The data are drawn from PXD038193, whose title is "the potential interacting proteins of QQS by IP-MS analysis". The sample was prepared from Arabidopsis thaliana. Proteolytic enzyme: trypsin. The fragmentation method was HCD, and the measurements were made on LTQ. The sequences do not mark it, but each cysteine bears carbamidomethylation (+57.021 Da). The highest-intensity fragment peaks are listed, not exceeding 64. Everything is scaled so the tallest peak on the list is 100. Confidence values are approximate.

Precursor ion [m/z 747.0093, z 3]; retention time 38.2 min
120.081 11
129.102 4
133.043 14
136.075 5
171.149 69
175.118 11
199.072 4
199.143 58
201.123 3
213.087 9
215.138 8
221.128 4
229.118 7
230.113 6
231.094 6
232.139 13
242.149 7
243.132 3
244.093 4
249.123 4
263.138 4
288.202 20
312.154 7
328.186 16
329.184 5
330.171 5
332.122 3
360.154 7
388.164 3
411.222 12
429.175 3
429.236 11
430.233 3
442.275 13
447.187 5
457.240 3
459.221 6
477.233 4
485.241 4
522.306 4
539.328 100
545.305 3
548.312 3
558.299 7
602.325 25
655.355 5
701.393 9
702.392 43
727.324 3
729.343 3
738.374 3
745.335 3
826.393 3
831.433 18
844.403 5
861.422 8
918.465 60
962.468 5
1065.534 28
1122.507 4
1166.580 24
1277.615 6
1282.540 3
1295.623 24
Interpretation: EITQSADVICCTCVGAADLR (90%)
Elemental formula: C89H151N27O34S3 | Precursor error: -0.8 ppm | Share of listed intensity explained: 17% | Cleavages seen: 12 of 19 | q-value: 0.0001 | Protein: Regulator of nonsense transcripts 1 homolog (UPF1, Q9FJR0) | Residues: 625-644 | Protein's organism: Arabidopsis thaliana | Precursor neutral mass: 2238.006 Da | Order taken from the database: E1-I2, T3-D7, A16-D18
Assigned peaks:
y6	602.325
y2	288.202
imm(C(cam))	133.043
y1	175.118
y7	701.393
y8	861.422
a2	215.138
y9	962.468
b8	844.403
y10	1122.507
y4-NH3	457.240
y5	545.305
b8-H2O	826.393
b2	243.132
y11	1282.540
b7	745.335
b7-H2O	727.324